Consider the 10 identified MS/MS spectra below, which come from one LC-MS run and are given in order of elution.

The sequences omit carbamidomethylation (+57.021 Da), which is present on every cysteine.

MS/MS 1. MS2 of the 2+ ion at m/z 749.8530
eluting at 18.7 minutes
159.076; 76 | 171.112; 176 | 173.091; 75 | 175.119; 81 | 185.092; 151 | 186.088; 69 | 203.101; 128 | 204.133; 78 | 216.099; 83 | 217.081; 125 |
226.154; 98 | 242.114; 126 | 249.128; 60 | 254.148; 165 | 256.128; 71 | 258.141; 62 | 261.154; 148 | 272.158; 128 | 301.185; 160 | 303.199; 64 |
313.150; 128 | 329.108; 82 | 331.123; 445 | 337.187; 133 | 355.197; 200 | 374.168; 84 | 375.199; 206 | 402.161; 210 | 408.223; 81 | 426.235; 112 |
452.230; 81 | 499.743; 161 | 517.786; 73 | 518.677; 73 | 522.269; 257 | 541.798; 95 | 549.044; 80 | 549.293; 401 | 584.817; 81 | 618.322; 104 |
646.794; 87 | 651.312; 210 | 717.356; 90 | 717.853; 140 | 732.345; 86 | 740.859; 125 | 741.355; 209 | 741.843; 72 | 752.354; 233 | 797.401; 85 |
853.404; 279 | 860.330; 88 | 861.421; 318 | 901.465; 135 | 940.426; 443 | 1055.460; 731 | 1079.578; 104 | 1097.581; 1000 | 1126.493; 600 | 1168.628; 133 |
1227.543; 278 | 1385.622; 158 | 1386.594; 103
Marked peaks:
- y9, 1055.46
- y10, 1126.49
- y8, 940.43
- y7, 853.40
- y11, 1227.54
- y4, 522.27
- y6, 752.35
- y5, 651.31
- prec-NH3^2+, 741.36
- y3, 375.20
- b4-H2O, 355.20
- b2, 171.11
- b3-H2O, 254.15
- y13, 1385.62
- internal TT-H2O, 185.09
- y2, 261.15
- b3, 272.16
- internal TT, 203.10
- prec-H2O^2+, 740.86
- b5-H2O, 426.24
- internal GT, 159.08
- internal TA, 173.09
Ranked matches:
1) LGTTADSTTEFNNK	very high, 99%
Mods: none
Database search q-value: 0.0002
Source protein: Uncharacterized protein LOC107793165 (LOC107793165, A0A1S4A2X0)
Residues: 48-61
Order not shown by the fragments: N13-K14

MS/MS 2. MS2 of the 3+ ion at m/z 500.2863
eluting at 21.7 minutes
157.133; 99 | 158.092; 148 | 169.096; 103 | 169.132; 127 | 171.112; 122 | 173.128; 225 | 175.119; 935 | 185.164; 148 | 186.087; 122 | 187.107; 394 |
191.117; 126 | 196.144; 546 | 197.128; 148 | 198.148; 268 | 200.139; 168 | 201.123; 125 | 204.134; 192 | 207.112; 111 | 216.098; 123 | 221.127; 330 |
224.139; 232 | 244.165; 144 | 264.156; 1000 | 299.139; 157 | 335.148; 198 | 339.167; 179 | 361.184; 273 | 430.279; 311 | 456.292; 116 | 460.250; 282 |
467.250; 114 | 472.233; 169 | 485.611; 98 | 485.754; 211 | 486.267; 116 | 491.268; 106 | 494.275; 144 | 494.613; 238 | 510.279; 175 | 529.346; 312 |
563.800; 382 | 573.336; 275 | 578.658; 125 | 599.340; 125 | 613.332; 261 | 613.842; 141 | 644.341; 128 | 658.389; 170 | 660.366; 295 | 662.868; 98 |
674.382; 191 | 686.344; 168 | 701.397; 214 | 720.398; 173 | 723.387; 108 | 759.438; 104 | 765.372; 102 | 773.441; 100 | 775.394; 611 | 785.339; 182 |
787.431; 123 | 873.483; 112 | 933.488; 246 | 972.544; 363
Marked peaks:
- b4^2+, 264.16
- y1, 175.12
- b10^2+, 563.80
- y9, 972.54
- y5, 529.35
- y4, 430.28
- b11^2+, 613.33
- prec-NH3^3+, 494.61
- b8^2+, 485.75
- b4-NH3, 510.28
- y6, 658.39
- y1-NH3, 158.09
- y8, 873.48
- b6-NH3, 723.39
- y7, 759.44
- b12^2+, 662.87
Ranked matches:
1) RRVDVNTEVGVVR	very high, 99%
Mods: none
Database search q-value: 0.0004
Order not shown by the fragments: R1-D4

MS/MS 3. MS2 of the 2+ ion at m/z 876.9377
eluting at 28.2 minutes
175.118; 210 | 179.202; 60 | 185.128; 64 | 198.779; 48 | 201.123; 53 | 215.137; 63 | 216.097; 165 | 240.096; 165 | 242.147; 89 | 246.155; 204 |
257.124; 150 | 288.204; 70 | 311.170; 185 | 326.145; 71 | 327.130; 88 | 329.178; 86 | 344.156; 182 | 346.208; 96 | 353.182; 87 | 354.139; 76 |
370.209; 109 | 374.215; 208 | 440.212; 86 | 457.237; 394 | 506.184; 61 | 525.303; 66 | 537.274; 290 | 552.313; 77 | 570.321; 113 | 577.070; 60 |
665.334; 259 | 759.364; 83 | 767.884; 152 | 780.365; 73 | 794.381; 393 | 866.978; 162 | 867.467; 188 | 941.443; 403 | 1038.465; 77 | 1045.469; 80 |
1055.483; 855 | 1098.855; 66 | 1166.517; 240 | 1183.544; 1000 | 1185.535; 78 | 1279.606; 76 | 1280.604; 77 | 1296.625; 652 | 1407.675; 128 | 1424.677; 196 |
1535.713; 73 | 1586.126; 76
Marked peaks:
- y9, 1183.54
- y8, 1055.48
- y10, 1296.63
- y7, 941.44
- b4, 457.24
- y6, 794.38
- y4, 537.27
- y5, 665.33
- y9-NH3, 1166.52
- y1, 175.12
- y3, 374.22
- y2, 246.16
- y11, 1424.68
- b3-H2O, 311.17
- internal SQQ, 344.16
- internal SQ, 216.10
- internal QQ, 257.12
- b5, 570.32
- internal QQL, 370.21
- internal QL, 242.15
- b3, 329.18
- b4-NH3, 440.21
- y8-NH3, 1038.47
- b5-H2O, 552.31
- y10-NH3 13C, 1280.60
- y10-NH3, 1279.61
- y12-NH3, 1535.71
- internal SQQ-H2O, 326.15
- b2, 201.12
Ranked matches:
1) ISQQLQNFEQYQAR	very high, 99%
Mods: none
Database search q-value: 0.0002
Order not shown by the fragments: I1-S2

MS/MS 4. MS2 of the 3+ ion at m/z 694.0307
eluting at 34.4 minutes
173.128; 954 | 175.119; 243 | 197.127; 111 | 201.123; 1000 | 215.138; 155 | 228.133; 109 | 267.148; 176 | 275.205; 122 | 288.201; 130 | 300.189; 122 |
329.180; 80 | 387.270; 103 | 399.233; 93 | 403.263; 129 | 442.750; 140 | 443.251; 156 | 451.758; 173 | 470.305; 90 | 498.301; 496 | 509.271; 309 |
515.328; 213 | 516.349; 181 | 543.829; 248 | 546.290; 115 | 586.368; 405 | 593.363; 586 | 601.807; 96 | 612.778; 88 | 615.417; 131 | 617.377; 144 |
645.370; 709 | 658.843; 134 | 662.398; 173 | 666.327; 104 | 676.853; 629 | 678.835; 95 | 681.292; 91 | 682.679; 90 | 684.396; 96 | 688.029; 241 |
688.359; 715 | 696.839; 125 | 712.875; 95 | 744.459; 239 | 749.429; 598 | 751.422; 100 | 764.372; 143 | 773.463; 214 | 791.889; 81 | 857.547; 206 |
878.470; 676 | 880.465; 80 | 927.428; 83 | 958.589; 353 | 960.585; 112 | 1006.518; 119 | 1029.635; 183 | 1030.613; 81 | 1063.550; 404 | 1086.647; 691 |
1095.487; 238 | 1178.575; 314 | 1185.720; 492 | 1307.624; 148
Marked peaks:
- prec-NH3^3+, 688.36
- b5, 645.37
- y7, 878.47
- y6, 749.43
- b4, 498.30
- y5, 586.37
- y9, 1063.55
- y10, 1178.58
- b8^2+, 509.27
- y1, 175.12
- prec-H2O^3+, 688.03
- b6, 773.46
- y4, 515.33
- b7^2+, 451.76
- b7-H2O^2+ 13C, 443.25
- y11, 1307.62
- a5, 617.38
- b7-H2O^2+, 442.75
- y2, 288.20
- y8, 1006.52
- internal QV, 228.13
- b11^2+, 666.33
- y3, 387.27
- b10^2+, 601.81
- b3, 399.23
- a4, 470.31
- y13^2+, 791.89
Ranked matches:
1) RELVFKEDGQEYAQVLR	very high, 99%
Mods: none
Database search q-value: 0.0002
Order not shown by the fragments: R1-L3

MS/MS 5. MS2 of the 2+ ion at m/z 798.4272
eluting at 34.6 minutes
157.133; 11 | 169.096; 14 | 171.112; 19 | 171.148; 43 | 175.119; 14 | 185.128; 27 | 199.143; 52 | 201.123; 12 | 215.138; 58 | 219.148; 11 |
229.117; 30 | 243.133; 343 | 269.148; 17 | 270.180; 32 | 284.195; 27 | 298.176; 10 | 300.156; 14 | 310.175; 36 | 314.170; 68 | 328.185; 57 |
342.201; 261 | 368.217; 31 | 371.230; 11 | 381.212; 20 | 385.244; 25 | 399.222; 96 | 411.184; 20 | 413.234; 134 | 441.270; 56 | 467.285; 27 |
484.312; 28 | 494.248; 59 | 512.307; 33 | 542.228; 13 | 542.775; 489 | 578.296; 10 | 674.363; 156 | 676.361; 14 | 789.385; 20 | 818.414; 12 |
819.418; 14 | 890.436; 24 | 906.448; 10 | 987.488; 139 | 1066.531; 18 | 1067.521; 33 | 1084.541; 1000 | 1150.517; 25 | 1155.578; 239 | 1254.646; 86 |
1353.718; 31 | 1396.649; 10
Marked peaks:
- y10, 1084.54
- y10^2+, 542.78
- b2, 243.13
- b3, 342.20
- y11, 1155.58
- y6, 674.36
- y9, 987.49
- internal EVVA, 399.22
- y12, 1254.65
- y9^2+, 494.25
- a2, 215.14
- internal EVV, 328.19
- b4, 441.27
- internal VV, 199.14
- internal VV-CO, 171.15
- internal EVV-H2O, 310.18
- b5, 512.31
- y10-NH3, 1067.52
- internal VVA, 270.18
- y13, 1353.72
- internal EV, 229.12
- a5, 484.31
- y8, 890.44
- y7, 789.39
- internal PPTD, 411.18
- internal VA, 171.11
- y10-H2O, 1066.53
- y1, 175.12
- internal AP, 169.10
- internal PPTDM, 542.23
- internal LS, 201.12
- internal PLS, 298.18
- y11^2+, 578.30
Ranked matches:
1) IEVVAPPTDMPLSAR	very high, 99%
Mods: none
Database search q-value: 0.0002
Order not shown by the fragments: I1-E2, M10-A14

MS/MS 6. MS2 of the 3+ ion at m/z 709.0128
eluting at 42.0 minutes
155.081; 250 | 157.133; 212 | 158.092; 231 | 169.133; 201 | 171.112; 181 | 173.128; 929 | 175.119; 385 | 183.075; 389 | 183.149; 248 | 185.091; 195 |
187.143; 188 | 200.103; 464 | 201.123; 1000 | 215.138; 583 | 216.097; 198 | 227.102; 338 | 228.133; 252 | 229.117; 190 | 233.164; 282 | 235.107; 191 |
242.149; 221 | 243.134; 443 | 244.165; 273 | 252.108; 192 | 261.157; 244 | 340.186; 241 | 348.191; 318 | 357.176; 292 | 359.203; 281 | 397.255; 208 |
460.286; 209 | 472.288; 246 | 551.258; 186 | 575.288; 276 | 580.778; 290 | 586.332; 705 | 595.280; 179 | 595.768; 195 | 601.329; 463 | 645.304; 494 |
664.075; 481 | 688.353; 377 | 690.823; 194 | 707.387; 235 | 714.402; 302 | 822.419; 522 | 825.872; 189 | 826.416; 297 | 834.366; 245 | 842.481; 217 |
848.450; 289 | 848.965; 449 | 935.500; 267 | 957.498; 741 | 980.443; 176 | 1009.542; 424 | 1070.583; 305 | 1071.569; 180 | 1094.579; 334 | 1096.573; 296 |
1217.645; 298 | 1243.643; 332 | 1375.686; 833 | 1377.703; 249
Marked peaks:
- y11, 1375.69
- y6, 822.42
- b2, 200.10
- b2-NH3, 183.08
- y11^2+, 688.35
- y7, 935.50
- y5, 707.39
- y3, 397.26
Ranked matches:
1) AQTSFSQPDDLIDFYHLK	high, 90%
Mods: none
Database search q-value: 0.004
Order not shown by the fragments: A1-Q2, T3-Q7, P8-L11, F14-Y15, H16-K18

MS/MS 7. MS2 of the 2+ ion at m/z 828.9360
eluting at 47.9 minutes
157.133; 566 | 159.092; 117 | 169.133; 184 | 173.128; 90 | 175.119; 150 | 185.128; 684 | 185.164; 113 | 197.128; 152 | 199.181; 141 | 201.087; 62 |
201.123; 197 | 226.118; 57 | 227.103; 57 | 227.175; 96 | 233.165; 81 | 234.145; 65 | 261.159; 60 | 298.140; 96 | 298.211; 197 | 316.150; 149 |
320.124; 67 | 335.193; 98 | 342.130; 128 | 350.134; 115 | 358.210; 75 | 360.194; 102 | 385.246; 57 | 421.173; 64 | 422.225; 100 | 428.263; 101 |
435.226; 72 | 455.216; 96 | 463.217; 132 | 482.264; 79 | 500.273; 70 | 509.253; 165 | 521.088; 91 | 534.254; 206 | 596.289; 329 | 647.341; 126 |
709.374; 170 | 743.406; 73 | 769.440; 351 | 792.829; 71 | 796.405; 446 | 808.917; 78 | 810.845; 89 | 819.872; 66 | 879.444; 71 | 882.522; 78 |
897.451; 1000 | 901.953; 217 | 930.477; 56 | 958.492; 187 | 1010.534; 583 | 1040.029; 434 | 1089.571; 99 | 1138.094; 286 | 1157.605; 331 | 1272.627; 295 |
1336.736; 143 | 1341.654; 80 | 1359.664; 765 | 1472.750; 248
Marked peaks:
- y9, 897.45
- y13, 1359.66
- b2, 185.13
- y10, 1010.53
- a2, 157.13
- y8, 796.41
- y11, 1157.61
- y6, 596.29
- y12, 1272.63
- y14, 1472.75
- b3, 298.21
- internal IS, 201.12
- y7, 709.37
- y5, 509.25
- internal ISD, 316.15
- internal II-CO, 199.18
- internal ISDF, 463.22
- b6, 647.34
- internal SDF, 350.13
- y4, 422.23
- y3, 335.19
- internal II, 227.18
- internal ISD-H2O, 298.14
- internal IS-CO, 173.13
- internal FI-CO, 233.17
- y13-H2O, 1341.65
- b5-H2O, 482.26
- y9-H2O, 879.44
- b5, 500.27
- y2, 234.15
- internal FI, 261.16
- b4, 385.25
Ranked matches:
1) AIISDFITSLSSSTSK	very high, 99%
Mods: none
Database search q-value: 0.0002
Source protein: Protein EXORDIUM-like (LOC104228878, A0A1U7WIF9)
Residues: 66-81
Order not shown by the fragments: A1-I2, S15-K16

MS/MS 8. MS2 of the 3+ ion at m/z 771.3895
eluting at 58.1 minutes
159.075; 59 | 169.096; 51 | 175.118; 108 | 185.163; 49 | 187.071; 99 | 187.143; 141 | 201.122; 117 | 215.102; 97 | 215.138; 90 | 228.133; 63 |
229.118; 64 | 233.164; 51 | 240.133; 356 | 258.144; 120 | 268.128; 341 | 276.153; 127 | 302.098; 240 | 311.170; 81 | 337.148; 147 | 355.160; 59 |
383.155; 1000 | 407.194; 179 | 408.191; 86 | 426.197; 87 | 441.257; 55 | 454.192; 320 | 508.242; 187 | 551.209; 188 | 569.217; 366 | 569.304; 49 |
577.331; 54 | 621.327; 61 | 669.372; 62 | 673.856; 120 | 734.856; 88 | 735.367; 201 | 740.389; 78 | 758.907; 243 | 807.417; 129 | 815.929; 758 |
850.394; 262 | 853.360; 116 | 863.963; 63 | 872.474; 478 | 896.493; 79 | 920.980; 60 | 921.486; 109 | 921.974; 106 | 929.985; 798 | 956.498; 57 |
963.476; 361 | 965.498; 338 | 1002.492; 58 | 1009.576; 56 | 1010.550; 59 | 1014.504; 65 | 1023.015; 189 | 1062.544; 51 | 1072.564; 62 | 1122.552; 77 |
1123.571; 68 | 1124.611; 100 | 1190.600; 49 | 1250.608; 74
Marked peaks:
- b4, 383.16
- y16^2+, 929.99
- y14^2+, 815.93
- y15^2+, 872.47
- b6, 569.22
- y8, 963.48
- a3, 240.13
- b3, 268.13
- y17^2+, 965.50
- b5, 454.19
- y7, 850.39
- y13^2+, 758.91
- internal DAD, 302.10
- y6, 735.37
- y18^2+, 1023.02
- b6-H2O, 551.21
- y4, 508.24
- y3, 407.19
- internal LT-CO, 187.14
- y14-NH3^2+, 807.42
- y2, 276.15
- y11^2+, 673.86
- y2-H2O, 258.14
- internal DI-CO, 201.12
- b9, 853.36
- y16-H2O^2+ 13C, 921.49
- internal DA, 187.07
- internal VD, 215.10
- internal LT, 215.14
- a5, 426.20
- b11, 1122.55
- b12, 1250.61
- y18-NH3^2+, 1014.50
- internal DI, 229.12
- y15-NH3^2+, 863.96
- internal IN, 228.13
- y5, 621.33
- y16-H2O^2+, 920.98
- a4, 355.16
- internal DA-CO, 159.08
- y17-H2O^2+, 956.50
- internal NGLR, 441.26
- y9, 1062.54
- y10, 1190.60
Ranked matches:
1) [Gln->pyro-Glu]-QGVDADINGLRQVLDNLTMEK	very high, 99%
Mods: cyclisation to pyroglutamate on the N-terminus
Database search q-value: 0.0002
Source protein: Keratin, type I cytoskeletal 9 (KRT9, P35527)
Residues: 251-271
Order not shown by the fragments: Q1-V3, E20-K21

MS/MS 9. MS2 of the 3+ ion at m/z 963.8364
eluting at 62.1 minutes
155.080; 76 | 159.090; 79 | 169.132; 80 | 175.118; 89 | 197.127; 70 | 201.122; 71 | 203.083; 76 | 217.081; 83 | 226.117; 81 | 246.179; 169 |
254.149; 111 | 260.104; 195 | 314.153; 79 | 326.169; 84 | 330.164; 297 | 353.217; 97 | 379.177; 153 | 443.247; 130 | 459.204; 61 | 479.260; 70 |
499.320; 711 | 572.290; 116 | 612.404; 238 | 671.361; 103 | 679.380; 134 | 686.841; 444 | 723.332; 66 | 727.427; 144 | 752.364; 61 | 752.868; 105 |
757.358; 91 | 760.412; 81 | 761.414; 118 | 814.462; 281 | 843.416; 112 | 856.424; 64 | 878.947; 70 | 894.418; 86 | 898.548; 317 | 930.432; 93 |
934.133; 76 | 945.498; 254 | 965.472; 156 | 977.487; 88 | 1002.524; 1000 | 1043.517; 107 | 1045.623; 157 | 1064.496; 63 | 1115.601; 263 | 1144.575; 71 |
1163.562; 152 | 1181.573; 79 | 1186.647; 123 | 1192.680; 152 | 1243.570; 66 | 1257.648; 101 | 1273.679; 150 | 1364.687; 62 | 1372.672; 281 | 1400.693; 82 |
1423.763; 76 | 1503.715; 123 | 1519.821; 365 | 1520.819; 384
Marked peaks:
- y10, 1002.52
- y5, 499.32
- b12^2+, 686.84
- b3, 330.16
- y8, 814.46
- b12, 1372.67
- y11, 1115.60
- y9, 945.50
- y6, 612.40
- y2, 246.18
- y13, 1273.68
- y7, 727.43
- b4, 443.25
- b13, 1503.72
- y12, 1186.65
- b5, 572.29
- b15-H2O^2+, 843.42
- internal PGV, 254.15
- b9, 1043.52
- b13^2+ 13C, 752.87
- b6, 671.36
- b11, 1257.65
- internal PGVV, 353.22
- internal DLP, 326.17
- b2, 217.08
- internal PG, 155.08
- b10, 1144.58
- internal LS, 201.12
- b13^2+, 752.36
- internal ETLD, 459.20
Ranked matches:
1) TDLIEVDKETLDMLSALGMSDLPGVVK	very high, 99%
Mods: none
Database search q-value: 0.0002
Order not shown by the fragments: T1-D2, D7-E9, P23-V25, V26-K27

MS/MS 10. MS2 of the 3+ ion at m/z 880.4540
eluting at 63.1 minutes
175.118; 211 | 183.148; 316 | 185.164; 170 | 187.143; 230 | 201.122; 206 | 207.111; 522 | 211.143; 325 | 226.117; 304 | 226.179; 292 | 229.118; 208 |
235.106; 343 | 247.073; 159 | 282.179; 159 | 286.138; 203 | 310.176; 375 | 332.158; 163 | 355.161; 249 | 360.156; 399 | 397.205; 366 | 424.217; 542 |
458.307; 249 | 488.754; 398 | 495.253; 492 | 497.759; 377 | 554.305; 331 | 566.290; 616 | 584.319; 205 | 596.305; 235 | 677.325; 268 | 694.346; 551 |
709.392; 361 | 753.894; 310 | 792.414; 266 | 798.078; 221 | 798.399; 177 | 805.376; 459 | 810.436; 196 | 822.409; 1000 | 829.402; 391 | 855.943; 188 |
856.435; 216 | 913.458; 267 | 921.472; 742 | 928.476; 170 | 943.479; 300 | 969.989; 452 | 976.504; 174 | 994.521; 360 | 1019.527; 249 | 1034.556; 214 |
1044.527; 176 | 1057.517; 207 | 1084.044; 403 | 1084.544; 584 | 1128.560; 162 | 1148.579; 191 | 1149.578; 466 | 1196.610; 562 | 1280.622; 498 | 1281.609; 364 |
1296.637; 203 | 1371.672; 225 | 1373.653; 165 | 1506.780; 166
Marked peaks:
- y7, 822.41
- y8, 921.47
- y5, 566.29
- y6, 694.35
- y3, 424.22
- a2, 207.11
- y11, 1280.62
- y4, 495.25
- y10, 1149.58
- y7-NH3, 805.38
- internal IMD, 360.16
- y2, 310.18
- internal PLAD, 397.21
- b2, 235.11
- b9, 943.48
- y6-NH3, 677.33
- y9, 1034.56
- y14^2+, 798.40
- b10, 1044.53
- b3, 332.16
- b11-NH3, 1128.56
- internal PLA, 282.18
Ranked matches:
1) AYPLADAQLTTTIMDLVQQAANYK	very high, 99%
Mods: none
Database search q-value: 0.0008
Source protein: NHP2-like protein 1 (LOC104222431, A0A1U7WCM0)
Residues: 10-33
Order not shown by the fragments: A1-Y2, L4-L9, T11-I13, Y23-K24

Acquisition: organism=Nicotiana benthamiana. Recorded for this sample: material: leaf; treatment: AZD-8055 (TOR inhibitor); dose: 10 µM. The protease used was trypsin. Mass spectrometer: Q Exactive. Fragmentation method: HCD.